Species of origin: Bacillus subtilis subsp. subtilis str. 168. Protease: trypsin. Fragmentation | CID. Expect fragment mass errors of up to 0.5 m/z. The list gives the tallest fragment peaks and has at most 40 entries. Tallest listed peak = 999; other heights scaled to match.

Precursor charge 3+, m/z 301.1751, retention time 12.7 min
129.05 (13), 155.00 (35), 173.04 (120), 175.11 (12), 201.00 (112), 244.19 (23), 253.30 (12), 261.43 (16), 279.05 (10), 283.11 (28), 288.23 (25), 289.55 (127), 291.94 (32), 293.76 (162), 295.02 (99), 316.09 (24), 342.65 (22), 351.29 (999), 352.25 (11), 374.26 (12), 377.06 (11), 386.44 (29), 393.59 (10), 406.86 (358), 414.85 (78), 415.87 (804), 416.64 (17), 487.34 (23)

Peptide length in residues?
The peptide is 8 residues long.

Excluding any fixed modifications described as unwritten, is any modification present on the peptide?
Modifications to report: none.

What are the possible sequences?
AEDVAKLR - 0.99

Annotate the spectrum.
173.04 (a2), 201.00 (b2), 288.23 (y2), 293.76 (y5++), 316.09 (b3), 351.29 (y6++), 406.86 (y7-H2O++), 415.87 (y7++), 487.34 (y4)